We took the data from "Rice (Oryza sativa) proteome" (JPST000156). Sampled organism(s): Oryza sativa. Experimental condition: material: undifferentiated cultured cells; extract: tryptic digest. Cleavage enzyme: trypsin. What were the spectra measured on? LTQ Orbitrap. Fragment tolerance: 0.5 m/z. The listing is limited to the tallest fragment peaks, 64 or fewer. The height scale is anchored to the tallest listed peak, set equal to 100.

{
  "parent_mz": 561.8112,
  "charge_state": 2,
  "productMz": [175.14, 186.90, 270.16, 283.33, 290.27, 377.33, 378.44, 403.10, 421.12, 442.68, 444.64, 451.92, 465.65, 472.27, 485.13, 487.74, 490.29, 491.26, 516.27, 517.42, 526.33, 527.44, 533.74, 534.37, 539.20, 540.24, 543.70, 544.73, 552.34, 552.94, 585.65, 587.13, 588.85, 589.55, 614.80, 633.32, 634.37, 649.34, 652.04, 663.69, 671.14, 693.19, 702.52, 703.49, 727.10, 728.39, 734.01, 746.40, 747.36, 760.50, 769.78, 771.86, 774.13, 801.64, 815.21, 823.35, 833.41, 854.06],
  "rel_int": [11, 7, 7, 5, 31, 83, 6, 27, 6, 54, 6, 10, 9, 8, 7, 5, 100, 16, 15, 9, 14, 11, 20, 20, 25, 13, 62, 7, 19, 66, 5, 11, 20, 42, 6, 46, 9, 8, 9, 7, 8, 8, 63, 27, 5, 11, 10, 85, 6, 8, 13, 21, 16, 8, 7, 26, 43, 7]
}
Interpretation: GYTVLVLSDR, almost certain
Chemical formula: C50H83N13O16 | Precursor error: -0.2 ppm | Intensity explained: 61% | Cleavages seen: 8 of 9 | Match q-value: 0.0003 | Residues the ladder does not order: G1-Y2
Peak annotations: 490.29 = y4+, 746.40 = b7+, 377.33 = y3+, 552.94 = parent-H2O++, 702.52 = y6+, 633.32 = b6+, 833.41 = b8+, 589.55 = y5+, 290.27 = y2+, 403.10 = b4-H2O+, 703.49 = y6+ isotope, 534.37 = b5+, 491.26 = y4+ isotope, 516.27 = b5-H2O+, 175.14 = y1+, 728.39 = b7-H2O+, 451.92 = y8++, 634.37 = b6+ isotope, 472.27 = y4-H2O+, 801.64 = y7+, 421.12 = b4+, 747.36 = b7+ isotope, 378.44 = y3+ isotope